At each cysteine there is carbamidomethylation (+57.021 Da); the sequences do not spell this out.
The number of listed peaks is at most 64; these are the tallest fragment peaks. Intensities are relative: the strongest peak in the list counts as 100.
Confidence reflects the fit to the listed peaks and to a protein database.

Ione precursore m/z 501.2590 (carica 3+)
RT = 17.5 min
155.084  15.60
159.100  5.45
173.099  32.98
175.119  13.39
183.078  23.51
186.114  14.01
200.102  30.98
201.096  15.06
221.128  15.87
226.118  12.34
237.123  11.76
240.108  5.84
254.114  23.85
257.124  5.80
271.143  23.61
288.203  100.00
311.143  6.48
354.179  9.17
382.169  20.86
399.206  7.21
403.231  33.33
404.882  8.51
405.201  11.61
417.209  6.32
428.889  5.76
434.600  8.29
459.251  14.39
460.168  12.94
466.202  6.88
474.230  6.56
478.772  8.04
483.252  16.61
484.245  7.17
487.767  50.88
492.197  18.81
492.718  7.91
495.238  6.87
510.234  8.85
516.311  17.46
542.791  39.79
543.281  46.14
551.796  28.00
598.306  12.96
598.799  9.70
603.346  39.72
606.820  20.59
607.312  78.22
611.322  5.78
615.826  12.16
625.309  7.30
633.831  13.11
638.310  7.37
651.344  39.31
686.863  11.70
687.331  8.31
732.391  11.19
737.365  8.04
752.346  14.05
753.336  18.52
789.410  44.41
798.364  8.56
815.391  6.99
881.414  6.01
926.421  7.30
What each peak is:
175.119 → y1
288.203 → y2
403.231 → y3
516.311 → y4
603.346 → y5
732.391 → y6
789.410 → y7
487.767 → y9++
551.796 → y10++
615.826 → y11++
651.344 → y12++
686.863 → y13++
542.791 → y10-H2O++
543.281 → y10-NH3++
606.820 → y11-H2O++
607.312 → y11-NH3++
183.078 → b2-H2O
254.114 → b3-H2O
382.169 → b4-H2O
510.234 → b5-H2O
881.414 → b9-H2O
200.102 → int AQ
257.124 → int QQ
Proposed peptide: EAAQQGKGESLDLR
Match probability: 99%
Close rivals: none
Molecular formula: C61H104N20O24
Monoisotopic mass: 1500.7532 Da
Protein's organism: Toxoplasma gondii
Precursor neutral mass: 1500.755 Da
Order taken from the database: G6-K7

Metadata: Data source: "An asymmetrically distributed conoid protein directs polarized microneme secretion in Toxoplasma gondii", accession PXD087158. The sample was taken from Toxoplasma gondii ME49. Proximity-labelling proteomics in Toxoplasma gondii to map protein neighbourhoods of the inner conoid. CF5-TurboID samples were compared with cytosolic TurboID controls, and N- and C-terminal ICAT TurboID fusions were compared with matching controls, with two to three biological replicates each. The sample: extract: streptavidin enrichment of biotinylated proteins, in-gel tryptic digest. Protein cleavage by trypsin.